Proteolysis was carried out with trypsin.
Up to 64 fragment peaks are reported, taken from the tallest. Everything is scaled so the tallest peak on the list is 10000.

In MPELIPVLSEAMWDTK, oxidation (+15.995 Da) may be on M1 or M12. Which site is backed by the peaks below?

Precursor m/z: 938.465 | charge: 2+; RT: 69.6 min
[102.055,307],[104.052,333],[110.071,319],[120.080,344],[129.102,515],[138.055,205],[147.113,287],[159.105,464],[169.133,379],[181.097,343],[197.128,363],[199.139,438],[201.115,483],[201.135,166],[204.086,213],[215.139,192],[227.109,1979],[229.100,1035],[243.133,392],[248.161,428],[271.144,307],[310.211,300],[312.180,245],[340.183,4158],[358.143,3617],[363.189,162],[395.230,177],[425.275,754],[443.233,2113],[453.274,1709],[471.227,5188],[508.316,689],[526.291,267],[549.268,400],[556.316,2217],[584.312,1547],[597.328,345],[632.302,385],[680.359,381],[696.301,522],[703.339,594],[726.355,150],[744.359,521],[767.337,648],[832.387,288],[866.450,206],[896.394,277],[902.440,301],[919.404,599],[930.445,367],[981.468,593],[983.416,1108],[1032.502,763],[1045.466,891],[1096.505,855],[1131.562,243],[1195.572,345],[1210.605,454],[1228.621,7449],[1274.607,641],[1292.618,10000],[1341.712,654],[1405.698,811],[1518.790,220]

With the modification on M12 there is a fit to b3 at 358.143, b4 at 471.227 and y11 at 1292.618; with it on M1 there is not. The site is M12, and the peptide is written MPELIPVLSEAM(+15.99)WDTK.

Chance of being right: 0.98
Ion assignments:
1292.618  y11
1228.621  y11-CH4SO
471.227  b4
358.143  b3
556.316  a5
443.233  a4
453.274  PELI internal
584.312  b5
983.416  y8
229.100  b2
1096.505  y9
1405.698  y12
1032.502  y9-CH4SO
1341.712  y12-CH4SO
767.337  y6
1274.607  y11-H2O
703.339  y6-CH4SO
696.301  y5
129.102  y1-H2O
248.161  y2
549.268  y4
243.133  EL internal
632.302  y5-CH4SO
169.133  PV-CO internal
197.128  PV internal
597.328  PVLSEA internal
1195.572  y10
104.052  immonium M
102.055  immonium E
310.211  IPV internal
832.387  y7-CH4SO
147.113  y1
896.394  y7
526.291  PVLSE internal
1131.562  y10-CH4SO
1518.790  y13
215.139  EL-CO internal
363.189  y3